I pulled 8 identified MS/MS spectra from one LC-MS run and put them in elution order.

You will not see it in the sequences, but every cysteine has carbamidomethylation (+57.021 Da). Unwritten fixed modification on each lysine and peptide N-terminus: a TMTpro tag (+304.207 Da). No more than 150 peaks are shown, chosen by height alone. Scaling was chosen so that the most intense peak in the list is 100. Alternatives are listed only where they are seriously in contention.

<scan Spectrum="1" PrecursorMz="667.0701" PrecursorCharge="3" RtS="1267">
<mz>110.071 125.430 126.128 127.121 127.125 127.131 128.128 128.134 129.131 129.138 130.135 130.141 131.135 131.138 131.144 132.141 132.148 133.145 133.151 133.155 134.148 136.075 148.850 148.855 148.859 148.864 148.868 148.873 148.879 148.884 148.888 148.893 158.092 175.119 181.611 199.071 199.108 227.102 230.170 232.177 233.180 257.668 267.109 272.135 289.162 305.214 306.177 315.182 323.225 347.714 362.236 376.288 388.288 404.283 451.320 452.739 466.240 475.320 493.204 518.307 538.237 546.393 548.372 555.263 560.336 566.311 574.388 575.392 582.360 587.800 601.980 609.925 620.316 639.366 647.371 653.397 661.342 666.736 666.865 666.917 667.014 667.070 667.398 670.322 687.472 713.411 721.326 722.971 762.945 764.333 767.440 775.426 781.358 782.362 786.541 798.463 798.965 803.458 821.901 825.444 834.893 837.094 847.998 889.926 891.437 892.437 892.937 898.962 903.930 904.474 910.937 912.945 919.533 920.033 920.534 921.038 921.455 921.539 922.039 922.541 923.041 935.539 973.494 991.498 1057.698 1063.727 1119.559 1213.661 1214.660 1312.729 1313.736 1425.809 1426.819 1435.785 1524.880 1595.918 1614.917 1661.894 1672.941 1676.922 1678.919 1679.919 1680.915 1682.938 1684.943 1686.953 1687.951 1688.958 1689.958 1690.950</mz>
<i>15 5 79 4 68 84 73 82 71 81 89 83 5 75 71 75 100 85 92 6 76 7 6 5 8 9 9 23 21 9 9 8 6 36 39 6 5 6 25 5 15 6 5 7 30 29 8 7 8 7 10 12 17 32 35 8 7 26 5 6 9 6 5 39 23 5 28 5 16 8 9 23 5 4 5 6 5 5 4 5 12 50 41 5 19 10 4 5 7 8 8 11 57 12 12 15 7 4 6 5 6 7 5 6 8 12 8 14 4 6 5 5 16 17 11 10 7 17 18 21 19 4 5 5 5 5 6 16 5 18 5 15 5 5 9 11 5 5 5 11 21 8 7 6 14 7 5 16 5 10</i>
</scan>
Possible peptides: {"VAVLVKPEHENR": 0.99}
Taxon: Homo sapiens
Precursor neutral mass: 1998.188 Da
Peak assignments: 110.07 Imm-H, 126.13 reporter, 127.12 reporter, 127.13 reporter, 127.13 reporter, 128.13 reporter, 128.13 reporter, 129.13 reporter, 129.14 reporter, 130.14 reporter, 130.14 reporter, 131.14 reporter, 131.14 reporter, 131.14 reporter, 132.14 reporter, 132.15 reporter, 133.15 reporter, 133.15 reporter, 133.16 reporter, 134.15 reporter, 158.09 y1-NH3, 175.12 y1, 272.14 y2-NH3, 289.16 y2, 305.21 cleaved tag, 376.29 a1, 404.28 b1, 475.32 b2, 493.20 internal PEHE, 538.24 y4-NH3, 546.39 a3, 555.26 y4, 574.39 b3, 575.39 b3 isotope, 609.93 b6^2, 667.07 p^3, 687.47 b4, 713.41 y9^2, 722.97 b8^2, 762.95 y10^2, 764.33 y6-NH3, 781.36 y6, 782.36 y6 isotope, 786.54 b5, 798.46 y11^2, 798.97 y11^2 isotope, 1213.66 y7, 1214.66 y7 isotope, 1312.73 y8, 1313.74 y8 isotope, 1425.81 y9, 1426.82 y9 isotope, 1524.88 y10, 1595.92 y11

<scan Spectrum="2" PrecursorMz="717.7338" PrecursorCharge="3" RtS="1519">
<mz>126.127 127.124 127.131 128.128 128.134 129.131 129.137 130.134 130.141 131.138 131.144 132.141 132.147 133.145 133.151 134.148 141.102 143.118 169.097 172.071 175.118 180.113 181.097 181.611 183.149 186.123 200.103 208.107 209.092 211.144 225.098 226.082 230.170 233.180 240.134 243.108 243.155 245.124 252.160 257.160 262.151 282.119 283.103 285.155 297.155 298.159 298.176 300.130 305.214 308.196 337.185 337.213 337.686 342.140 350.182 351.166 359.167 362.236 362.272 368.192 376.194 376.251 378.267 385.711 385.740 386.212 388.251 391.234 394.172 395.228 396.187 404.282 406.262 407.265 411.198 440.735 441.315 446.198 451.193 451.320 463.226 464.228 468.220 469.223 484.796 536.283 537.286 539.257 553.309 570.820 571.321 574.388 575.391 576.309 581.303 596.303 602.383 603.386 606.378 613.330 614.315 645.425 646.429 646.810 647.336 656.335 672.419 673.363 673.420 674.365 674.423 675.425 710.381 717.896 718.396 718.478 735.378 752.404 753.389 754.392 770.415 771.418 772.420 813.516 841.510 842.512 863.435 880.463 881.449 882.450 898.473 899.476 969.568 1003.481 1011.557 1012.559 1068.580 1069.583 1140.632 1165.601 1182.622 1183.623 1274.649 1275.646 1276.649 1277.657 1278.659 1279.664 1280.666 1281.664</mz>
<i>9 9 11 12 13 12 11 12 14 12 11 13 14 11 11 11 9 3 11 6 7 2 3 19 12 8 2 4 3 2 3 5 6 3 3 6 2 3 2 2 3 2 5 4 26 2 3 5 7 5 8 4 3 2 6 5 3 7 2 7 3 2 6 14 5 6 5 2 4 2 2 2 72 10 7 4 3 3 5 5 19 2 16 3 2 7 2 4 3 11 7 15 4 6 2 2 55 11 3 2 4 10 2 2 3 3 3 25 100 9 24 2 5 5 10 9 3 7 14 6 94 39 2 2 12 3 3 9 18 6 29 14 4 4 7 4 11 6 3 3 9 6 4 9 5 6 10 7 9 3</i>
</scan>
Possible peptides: {"TPVAPAQNGIQPPISNSR": 0.99}
Taxon: Homo sapiens
Precursor neutral mass: 2150.180 Da
Peak assignments: 126.13 reporter, 127.12 reporter, 127.13 reporter, 128.13 reporter, 128.13 reporter, 129.13 reporter, 129.14 reporter, 130.13 reporter, 130.14 reporter, 131.14 reporter, 131.14 reporter, 132.14 reporter, 132.15 reporter, 133.15 reporter, 133.15 reporter, 134.15 reporter, 141.10 internal AP-CO, 169.10 internal AP, 172.07 internal NG, 175.12 y1, 183.15 internal PI-CO, 200.10 internal AQ, 211.14 internal PI, 240.13 internal APA, 243.11 internal QN, 245.12 y2-NH3, 262.15 y2, 285.16 internal NGI, 297.16 internal PAQ, 298.16 internal PAQ isotope, 298.18 internal PIS, 300.13 internal QNG, 305.21 cleaved tag, 308.20 internal PPI, 337.19 y6^2, 337.69 y6^2 isotope, 359.17 y3-NH3, 368.19 internal APAQ, 376.19 y3, 378.27 a1, 385.71 y7^2, 386.21 y7^2 isotope, 395.23 internal PPIS, 406.26 b1, 407.27 b1 isotope, 411.20 internal PAQN, 440.74 y8-H2O^2, 446.20 y4-NH3, 463.23 y4, 464.23 y4 isotope, 468.22 internal PAQNG, 469.22 internal PAQNG isotope, 574.39 a3, 575.39 a3 isotope, 576.31 y5, 581.30 internal PAQNGI, 596.30 internal PPISNS, 602.38 b3, 603.39 b3 isotope, 645.43 a4, 646.43 a4 isotope, 647.34 y12-NH3^2, 656.34 y6-NH3, 673.36 y6, 673.42 b4, 674.37 y6 isotope, 674.42 b4 isotope, 675.43 b4 2nd isotope, 752.40 y7-H2O, 753.39 y7-NH3, 754.39 y7-NH3 isotope, 770.42 y7, 771.42 y7 isotope, 772.42 y7 2nd isotope, 813.52 a6, 841.51 b6, 842.51 b6 isotope, 880.46 y8-H2O, 881.45 y8-NH3, 882.45 y8-NH3 isotope, 898.47 y8, 899.48 y8 isotope, 969.57 b7, 1011.56 y9, 1012.56 y9 isotope, 1068.58 y10, 1069.58 y10 isotope, 1140.63 b9, 1165.60 y11-NH3, 1182.62 y11, 1183.62 y11 isotope

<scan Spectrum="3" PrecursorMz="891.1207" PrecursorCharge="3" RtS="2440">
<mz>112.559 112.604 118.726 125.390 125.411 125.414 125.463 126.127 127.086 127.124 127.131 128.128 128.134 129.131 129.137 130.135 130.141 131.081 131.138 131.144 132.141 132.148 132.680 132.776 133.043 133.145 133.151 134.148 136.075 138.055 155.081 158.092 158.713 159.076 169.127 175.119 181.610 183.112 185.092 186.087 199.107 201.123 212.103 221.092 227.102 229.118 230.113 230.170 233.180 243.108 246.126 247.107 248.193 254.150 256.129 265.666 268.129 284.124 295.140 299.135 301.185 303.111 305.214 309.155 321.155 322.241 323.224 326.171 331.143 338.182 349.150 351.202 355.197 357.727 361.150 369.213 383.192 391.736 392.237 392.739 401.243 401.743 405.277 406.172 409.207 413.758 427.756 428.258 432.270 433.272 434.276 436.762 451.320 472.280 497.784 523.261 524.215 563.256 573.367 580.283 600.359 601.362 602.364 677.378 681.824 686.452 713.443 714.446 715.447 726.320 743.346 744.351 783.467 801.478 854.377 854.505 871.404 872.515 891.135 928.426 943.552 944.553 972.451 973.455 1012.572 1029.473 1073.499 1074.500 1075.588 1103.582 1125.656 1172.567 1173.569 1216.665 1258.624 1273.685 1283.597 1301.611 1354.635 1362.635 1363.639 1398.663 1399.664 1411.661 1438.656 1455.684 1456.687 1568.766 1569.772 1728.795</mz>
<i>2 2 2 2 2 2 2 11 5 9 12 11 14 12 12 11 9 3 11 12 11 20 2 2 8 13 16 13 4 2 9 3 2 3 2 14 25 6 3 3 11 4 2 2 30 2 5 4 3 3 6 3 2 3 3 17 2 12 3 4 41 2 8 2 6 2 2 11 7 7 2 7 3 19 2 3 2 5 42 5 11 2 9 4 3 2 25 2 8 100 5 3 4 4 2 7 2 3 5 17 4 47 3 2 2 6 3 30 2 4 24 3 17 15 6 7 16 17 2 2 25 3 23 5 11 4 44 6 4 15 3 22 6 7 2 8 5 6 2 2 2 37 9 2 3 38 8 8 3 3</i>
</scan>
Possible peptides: {"QPALSAACLGPEVTTQYGGQYR": 0.99}
Taxon: Homo sapiens
Precursor neutral mass: 2670.340 Da
Peak assignments: 126.13 reporter, 127.09 internal GP-CO, 127.12 reporter, 127.13 reporter, 128.13 reporter, 128.13 reporter, 129.13 reporter, 129.14 reporter, 130.14 reporter, 130.14 reporter, 131.08 internal SA-CO, 131.14 reporter, 131.14 reporter, 132.14 reporter, 132.15 reporter, 133.04 Imm-C(cam), 133.15 reporter, 133.15 reporter, 134.15 reporter, 136.08 Imm-Y, 155.08 internal GP, 158.09 y1-NH3, 159.08 internal SA, 175.12 y1, 183.11 internal LS-H2O, 186.09 internal GQ, 199.11 internal PE-CO, 201.12 internal LS, 212.10 internal TQ-H2O, 221.09 internal YG, 227.10 internal PE, 229.12 internal EV, 230.11 internal TQ, 243.11 internal GGQ, 284.12 internal GPE, 303.11 internal AAC, 305.21 cleaved tag, 321.16 y2-NH3, 326.17 internal PEV, 331.14 internal CLG, 338.18 y2, 349.15 internal QYG, 369.21 internal PALS, 383.19 internal GPEV, 405.28 a1, 406.17 internal QYGG, 433.27 b1, 434.28 b1 isotope, 523.26 y4, 563.26 y5-NH3, 573.37 a3, 580.28 y5, 601.36 b3, 602.36 b3 isotope, 686.45 a4, 714.45 b4, 715.45 b4 isotope, 726.32 y6-NH3, 743.35 y6, 744.35 y6 isotope, 783.47 b5-H2O, 801.48 b5, 854.38 y7-NH3, 854.51 b6-H2O, 871.40 y7, 872.52 b6, 943.55 b7, 944.55 b7 isotope, 972.45 y8, 973.46 y8 isotope, 1073.50 y9, 1074.50 y9 isotope, 1075.59 a8, 1103.58 b8, 1172.57 y10, 1173.57 y10 isotope, 1216.67 b9, 1273.69 b10, 1283.60 y11-H2O, 1301.61 y11, 1398.66 y12, 1399.66 y12 isotope, 1438.66 y13-NH3, 1455.68 y13, 1456.69 y13 isotope, 1568.77 y14, 1569.77 y14 isotope, 1728.80 y15

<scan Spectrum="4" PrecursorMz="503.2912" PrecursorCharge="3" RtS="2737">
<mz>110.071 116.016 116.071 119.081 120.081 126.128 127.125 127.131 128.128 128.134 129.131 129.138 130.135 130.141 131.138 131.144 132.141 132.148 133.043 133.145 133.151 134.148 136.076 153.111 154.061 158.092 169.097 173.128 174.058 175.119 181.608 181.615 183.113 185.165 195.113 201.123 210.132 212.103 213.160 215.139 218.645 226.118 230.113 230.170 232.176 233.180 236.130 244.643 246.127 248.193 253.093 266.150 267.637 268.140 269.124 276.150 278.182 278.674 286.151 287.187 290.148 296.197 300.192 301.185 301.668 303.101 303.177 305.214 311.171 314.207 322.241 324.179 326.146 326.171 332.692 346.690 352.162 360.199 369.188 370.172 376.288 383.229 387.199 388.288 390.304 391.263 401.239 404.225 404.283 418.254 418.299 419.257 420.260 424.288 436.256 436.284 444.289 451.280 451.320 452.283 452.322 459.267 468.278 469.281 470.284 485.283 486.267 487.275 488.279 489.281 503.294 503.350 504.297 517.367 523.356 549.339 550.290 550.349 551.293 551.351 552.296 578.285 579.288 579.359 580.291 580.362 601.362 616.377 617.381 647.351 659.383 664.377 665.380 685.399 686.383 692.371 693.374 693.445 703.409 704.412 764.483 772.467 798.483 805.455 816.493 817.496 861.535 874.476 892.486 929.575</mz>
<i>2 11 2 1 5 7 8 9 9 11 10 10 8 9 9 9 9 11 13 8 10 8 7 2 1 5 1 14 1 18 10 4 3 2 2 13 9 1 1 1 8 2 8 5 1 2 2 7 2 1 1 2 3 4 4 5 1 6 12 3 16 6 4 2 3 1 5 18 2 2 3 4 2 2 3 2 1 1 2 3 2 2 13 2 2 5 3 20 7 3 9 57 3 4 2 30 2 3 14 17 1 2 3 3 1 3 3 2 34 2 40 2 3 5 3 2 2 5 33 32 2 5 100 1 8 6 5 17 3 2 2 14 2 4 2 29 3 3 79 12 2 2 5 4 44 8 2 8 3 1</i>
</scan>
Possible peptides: {"NCIISLVTQR": 0.99}
Taxon: Homo sapiens
Precursor neutral mass: 1506.852 Da
Peak assignments: 126.13 reporter, 127.13 reporter, 127.13 reporter, 128.13 reporter, 128.13 reporter, 129.13 reporter, 129.14 reporter, 130.14 reporter, 130.14 reporter, 131.14 reporter, 131.14 reporter, 132.14 reporter, 132.15 reporter, 133.04 Imm-C(cam), 133.15 reporter, 133.15 reporter, 134.15 reporter, 158.09 y1-NH3, 173.13 internal IS-CO, 175.12 y1, 183.11 internal IS-H2O, 185.17 internal LV-CO, 201.12 internal IS, 212.10 internal TQ-H2O, 213.16 internal LV, 230.11 internal TQ, 286.15 y2-NH3, 296.20 internal IIS-H2O, 300.19 internal SLV, 303.18 y2, 305.21 cleaved tag, 314.21 internal IIS, 387.20 y3-NH3, 391.26 a1, 401.24 internal SLVT, 404.23 y3, 419.26 b1, 420.26 b1 isotope, 485.28 y4-H2O, 486.27 y4-NH3, 503.29 p^3, 551.29 a2, 552.30 a2 isotope, 579.29 b2, 580.29 b2 isotope, 616.38 y5, 617.38 y5 isotope, 664.38 a3, 665.38 a3 isotope, 685.40 y6-H2O, 686.38 y6-NH3, 692.37 b3, 693.37 b3 isotope, 703.41 y6, 704.41 y6 isotope, 798.48 y7-H2O, 805.46 b4, 816.49 y7, 817.50 y7 isotope, 874.48 b5-H2O, 892.49 b5, 929.58 y8

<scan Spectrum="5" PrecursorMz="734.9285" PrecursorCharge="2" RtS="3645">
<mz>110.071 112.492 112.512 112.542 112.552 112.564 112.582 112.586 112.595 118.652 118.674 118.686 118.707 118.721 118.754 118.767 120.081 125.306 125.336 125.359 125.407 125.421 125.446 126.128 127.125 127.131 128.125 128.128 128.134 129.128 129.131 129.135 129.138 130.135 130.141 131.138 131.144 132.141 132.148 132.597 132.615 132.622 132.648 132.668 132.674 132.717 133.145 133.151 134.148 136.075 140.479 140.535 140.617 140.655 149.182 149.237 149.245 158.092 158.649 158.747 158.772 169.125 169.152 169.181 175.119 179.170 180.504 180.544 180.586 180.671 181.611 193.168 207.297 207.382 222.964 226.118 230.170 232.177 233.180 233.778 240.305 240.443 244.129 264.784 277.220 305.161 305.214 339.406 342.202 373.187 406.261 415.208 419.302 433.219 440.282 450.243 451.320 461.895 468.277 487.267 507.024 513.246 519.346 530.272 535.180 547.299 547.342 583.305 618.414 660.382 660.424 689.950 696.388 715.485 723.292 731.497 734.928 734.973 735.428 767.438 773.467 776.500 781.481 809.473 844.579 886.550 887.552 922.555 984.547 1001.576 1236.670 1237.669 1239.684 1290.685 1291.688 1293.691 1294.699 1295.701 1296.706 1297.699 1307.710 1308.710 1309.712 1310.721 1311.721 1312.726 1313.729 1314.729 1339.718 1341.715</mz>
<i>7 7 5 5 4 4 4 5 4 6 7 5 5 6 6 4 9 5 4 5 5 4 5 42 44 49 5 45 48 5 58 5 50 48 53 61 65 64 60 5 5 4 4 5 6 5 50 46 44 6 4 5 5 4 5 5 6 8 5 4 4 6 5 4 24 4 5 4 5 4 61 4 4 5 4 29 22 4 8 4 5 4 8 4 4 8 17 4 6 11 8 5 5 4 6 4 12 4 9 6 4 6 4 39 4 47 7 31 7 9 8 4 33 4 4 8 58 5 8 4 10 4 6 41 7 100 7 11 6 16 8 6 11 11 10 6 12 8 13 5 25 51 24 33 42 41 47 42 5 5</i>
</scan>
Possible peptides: {"YDLLIPQFR": 0.99}
Taxon: Homo sapiens
Precursor neutral mass: 1467.842 Da
Peak assignments: 120.08 Imm-F, 126.13 reporter, 127.13 reporter, 127.13 reporter, 128.13 reporter, 128.13 reporter, 128.13 reporter, 129.13 reporter, 129.13 reporter, 129.14 reporter, 129.14 reporter, 130.14 reporter, 130.14 reporter, 131.14 reporter, 131.14 reporter, 132.14 reporter, 132.15 reporter, 133.15 reporter, 133.15 reporter, 134.15 reporter, 136.08 Imm-Y, 158.09 y1-NH3, 175.12 y1, 305.16 y2-NH3, 305.21 cleaved tag, 342.20 internal DLL, 373.19 internal PQF, 433.22 y3-NH3, 440.28 a1, 450.24 y3, 468.28 b1, 530.27 y4-NH3, 547.30 y4, 583.31 b2, 660.38 y5, 696.39 b3, 734.93 p^2, 735.43 p^2 isotope, 773.47 y6, 781.48 a4, 809.47 b4, 886.55 y7, 887.55 y7 isotope, 922.56 b5, 984.55 y8-NH3, 1001.58 y8

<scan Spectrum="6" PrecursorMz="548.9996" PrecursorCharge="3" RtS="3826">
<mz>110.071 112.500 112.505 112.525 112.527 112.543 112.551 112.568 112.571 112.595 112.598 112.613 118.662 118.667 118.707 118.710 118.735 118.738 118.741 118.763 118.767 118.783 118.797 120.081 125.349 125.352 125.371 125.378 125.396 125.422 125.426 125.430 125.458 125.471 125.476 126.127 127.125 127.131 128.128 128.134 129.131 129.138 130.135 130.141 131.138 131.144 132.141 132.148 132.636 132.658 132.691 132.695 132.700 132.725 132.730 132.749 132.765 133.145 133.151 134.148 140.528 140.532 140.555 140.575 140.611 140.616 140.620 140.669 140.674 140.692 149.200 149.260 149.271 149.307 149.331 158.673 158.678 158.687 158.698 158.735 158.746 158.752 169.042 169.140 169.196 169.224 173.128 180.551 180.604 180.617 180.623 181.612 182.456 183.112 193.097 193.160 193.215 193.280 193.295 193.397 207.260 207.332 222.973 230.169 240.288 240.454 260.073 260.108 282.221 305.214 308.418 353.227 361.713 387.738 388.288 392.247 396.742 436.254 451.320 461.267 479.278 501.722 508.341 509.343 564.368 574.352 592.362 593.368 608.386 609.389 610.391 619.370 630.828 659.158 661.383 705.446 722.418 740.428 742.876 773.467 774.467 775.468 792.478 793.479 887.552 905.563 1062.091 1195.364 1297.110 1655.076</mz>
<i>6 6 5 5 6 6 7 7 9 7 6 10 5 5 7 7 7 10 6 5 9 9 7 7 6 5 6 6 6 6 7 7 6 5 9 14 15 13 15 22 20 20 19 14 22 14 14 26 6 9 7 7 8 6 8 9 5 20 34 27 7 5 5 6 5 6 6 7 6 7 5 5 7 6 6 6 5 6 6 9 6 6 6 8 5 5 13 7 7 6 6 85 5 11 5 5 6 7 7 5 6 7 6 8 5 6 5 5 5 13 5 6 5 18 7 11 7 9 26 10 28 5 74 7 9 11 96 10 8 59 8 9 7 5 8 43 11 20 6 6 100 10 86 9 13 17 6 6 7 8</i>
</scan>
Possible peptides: {"SSLLSLMTGK": 0.99}
Taxon: Homo sapiens
Precursor neutral mass: 1643.977 Da
Peak assignments: 126.13 reporter, 127.13 reporter, 127.13 reporter, 128.13 reporter, 128.13 reporter, 129.13 reporter, 129.14 reporter, 130.14 reporter, 130.14 reporter, 131.14 reporter, 131.14 reporter, 132.14 reporter, 132.15 reporter, 133.15 reporter, 133.15 reporter, 134.15 reporter, 305.21 cleaved tag, 361.71 y4-H2O^2, 392.25 b1, 451.32 y1, 461.27 b2-H2O, 479.28 b2, 508.34 y2, 509.34 y2 isotope, 564.37 a3, 574.35 b3-H2O, 592.36 b3, 593.37 b3 isotope, 609.39 y3, 610.39 y3 isotope, 705.45 b4, 722.42 y4-H2O, 740.43 y4, 774.47 b5-H2O, 775.47 b5-H2O isotope, 792.48 b5, 793.48 b5 isotope, 887.55 b6-H2O, 905.56 b6

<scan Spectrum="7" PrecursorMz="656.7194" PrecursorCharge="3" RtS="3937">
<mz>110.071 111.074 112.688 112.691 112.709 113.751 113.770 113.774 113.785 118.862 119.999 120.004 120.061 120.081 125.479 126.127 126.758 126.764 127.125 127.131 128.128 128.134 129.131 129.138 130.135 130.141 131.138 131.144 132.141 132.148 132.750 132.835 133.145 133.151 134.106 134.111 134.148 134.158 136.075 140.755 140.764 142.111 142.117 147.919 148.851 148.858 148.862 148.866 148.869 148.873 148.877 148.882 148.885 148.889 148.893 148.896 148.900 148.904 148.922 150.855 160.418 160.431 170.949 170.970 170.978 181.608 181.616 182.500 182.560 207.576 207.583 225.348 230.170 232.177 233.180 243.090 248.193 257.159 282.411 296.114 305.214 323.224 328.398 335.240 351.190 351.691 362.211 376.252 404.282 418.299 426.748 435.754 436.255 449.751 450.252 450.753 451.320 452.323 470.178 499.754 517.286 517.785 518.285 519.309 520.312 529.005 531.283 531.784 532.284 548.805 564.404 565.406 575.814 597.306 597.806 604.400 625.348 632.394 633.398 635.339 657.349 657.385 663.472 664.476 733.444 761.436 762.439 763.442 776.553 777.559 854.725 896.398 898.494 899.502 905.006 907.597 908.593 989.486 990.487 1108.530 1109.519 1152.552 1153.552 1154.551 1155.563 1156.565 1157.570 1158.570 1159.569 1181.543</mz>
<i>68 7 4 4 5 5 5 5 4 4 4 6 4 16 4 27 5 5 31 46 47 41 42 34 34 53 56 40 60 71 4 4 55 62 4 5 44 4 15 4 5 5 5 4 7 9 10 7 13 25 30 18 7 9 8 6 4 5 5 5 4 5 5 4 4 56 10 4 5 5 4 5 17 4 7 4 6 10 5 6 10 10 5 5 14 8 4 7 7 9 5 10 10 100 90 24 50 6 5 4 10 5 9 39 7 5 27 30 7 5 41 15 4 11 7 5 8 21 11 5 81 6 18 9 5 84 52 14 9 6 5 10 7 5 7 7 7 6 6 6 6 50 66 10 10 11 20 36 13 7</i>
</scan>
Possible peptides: {"VDLEHYMLVLK": 0.99}
Taxon: Homo sapiens
Precursor neutral mass: 1967.136 Da
Peak assignments: 110.07 Imm-H, 111.07 Imm-H isotope, 126.13 reporter, 127.13 reporter, 127.13 reporter, 128.13 reporter, 128.13 reporter, 129.13 reporter, 129.14 reporter, 130.14 reporter, 130.14 reporter, 131.14 reporter, 131.14 reporter, 132.14 reporter, 132.15 reporter, 133.15 reporter, 133.15 reporter, 134.15 reporter, 134.16 reporter, 136.08 Imm-Y, 305.21 cleaved tag, 404.28 b1, 449.75 b5^2, 450.25 b5^2 isotope, 450.75 b5^2 2nd isotope, 451.32 y1, 452.32 y1 isotope, 519.31 b2, 520.31 b2 isotope, 531.28 b6^2, 531.78 b6^2 isotope, 532.28 b6^2 2nd isotope, 564.40 y2, 565.41 y2 isotope, 604.40 a3, 632.39 b3, 633.40 b3 isotope, 663.47 y3, 664.48 y3 isotope, 733.44 a4, 761.44 b4, 762.44 b4 isotope, 763.44 b4 2nd isotope, 776.55 y4, 777.56 y4 isotope, 898.49 b5, 899.50 b5 isotope, 907.60 y5, 908.59 y5 isotope

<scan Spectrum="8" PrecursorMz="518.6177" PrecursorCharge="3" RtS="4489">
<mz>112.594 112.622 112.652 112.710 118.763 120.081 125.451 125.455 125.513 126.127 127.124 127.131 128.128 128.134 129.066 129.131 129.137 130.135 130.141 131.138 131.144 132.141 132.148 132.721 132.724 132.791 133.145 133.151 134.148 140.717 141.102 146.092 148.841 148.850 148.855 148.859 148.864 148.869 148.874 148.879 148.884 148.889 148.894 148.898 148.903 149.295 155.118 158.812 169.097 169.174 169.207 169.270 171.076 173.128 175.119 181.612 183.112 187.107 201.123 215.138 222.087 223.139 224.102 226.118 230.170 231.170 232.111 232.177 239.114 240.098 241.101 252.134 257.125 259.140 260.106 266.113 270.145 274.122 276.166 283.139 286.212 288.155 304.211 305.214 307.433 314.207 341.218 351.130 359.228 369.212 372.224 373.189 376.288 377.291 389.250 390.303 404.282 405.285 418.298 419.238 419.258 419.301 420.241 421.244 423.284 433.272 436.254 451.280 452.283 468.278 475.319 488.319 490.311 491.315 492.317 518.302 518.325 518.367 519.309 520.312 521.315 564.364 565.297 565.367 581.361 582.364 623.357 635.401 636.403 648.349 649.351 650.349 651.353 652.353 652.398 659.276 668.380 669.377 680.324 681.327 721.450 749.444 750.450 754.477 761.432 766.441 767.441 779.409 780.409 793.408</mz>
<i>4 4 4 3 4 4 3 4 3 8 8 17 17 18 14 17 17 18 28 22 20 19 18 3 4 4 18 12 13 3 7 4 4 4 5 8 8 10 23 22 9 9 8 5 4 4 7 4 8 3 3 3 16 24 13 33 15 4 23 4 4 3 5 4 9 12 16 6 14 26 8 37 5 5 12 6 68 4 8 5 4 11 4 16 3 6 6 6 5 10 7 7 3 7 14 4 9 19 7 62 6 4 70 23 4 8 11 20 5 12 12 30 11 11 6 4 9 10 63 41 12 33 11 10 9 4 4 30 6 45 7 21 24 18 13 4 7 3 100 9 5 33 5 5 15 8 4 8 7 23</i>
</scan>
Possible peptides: {"MEDILCVLTR": 0.99}
Taxon: Homo sapiens
Precursor neutral mass: 1552.831 Da
Peak assignments: 126.13 reporter, 127.12 reporter, 127.13 reporter, 128.13 reporter, 128.13 reporter, 129.13 reporter, 129.14 reporter, 130.14 reporter, 130.14 reporter, 131.14 reporter, 131.14 reporter, 132.14 reporter, 132.15 reporter, 133.15 reporter, 133.15 reporter, 134.15 reporter, 175.12 y1, 259.14 y2-NH3, 276.17 y2, 305.21 cleaved tag, 314.21 internal VLT, 372.22 y3-NH3, 373.19 internal LCV, 389.25 y3, 436.25 b1, 488.32 y4, 565.30 b2, 648.35 y5, 649.35 y5 isotope, 680.32 b3, 681.33 b3 isotope, 761.43 y6, 793.41 b4

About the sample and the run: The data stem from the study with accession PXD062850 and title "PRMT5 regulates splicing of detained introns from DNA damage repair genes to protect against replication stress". Sample species: Homo sapiens. Peptides were generated by digestion with trypsin. How were the spectra acquired? On Orbitrap Eclipse, using HCD.